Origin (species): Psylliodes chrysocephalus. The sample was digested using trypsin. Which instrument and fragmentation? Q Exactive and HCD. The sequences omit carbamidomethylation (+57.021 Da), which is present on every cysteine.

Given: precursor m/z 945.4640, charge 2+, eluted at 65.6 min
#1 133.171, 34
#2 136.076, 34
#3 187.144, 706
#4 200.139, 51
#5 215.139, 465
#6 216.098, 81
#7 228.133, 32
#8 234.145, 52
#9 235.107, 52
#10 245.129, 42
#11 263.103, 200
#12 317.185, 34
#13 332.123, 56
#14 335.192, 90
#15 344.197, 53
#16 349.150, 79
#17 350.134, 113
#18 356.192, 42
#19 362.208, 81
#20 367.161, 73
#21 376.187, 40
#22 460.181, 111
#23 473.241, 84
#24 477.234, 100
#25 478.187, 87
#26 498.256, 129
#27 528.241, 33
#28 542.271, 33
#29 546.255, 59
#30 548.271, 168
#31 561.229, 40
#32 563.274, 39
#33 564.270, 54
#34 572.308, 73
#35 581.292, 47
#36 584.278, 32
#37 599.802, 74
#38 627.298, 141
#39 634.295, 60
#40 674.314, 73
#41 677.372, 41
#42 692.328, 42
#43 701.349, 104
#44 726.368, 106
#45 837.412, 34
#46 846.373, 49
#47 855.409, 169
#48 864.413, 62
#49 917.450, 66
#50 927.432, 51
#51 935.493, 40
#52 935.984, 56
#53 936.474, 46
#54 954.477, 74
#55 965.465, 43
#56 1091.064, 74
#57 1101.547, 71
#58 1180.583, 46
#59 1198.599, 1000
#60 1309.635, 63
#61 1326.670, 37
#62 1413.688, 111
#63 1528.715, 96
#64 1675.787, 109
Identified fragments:
  234.145 y2 +SK
  335.192 y3 +T
  498.256 y4 +Y
  627.298 y5 +E
  726.368 y6 +V
  855.409 y7 +E
  954.477 y8 +V
  1101.547 y9 +F
  1198.599 y10 +P
  599.802 y10++
  1326.670 y11 +Q
  1413.688 y12 +S
  1528.715 y13 +D
  1675.787 y14 +F
  215.139 b2 +TI
  362.208 b3 +F
  477.234 b4 +D
  564.270 b5 +S
  692.328 b6 +Q
  317.185 y3-H2O
  542.271 y9-H2O++
  1180.583 y10-H2O
  1309.635 y11-NH3
  344.197 b3-H2O
  546.255 b5-H2O
  674.314 b6-H2O
  187.144 a2
  216.098 internal SQ
  235.107 internal FD-CO
  245.129 internal PF
  263.103 internal FD
  332.123 internal FDS-H2O
  350.134 internal FDS
  376.187 internal IFD
  473.241 internal PFVE
  572.308 internal PFVEV
  701.349 internal PFVEVE
  136.076 Y immonium
Call: TIFDSQPFVEVEYTSK
Posterior probability: 99%
PTMs: none | Precursor mass error: +2.1 ppm | Share of listed intensity explained: 77% | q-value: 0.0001 | Species: Psylliodes chrysocephalus | Order taken from the database: T1-I2, S15-K16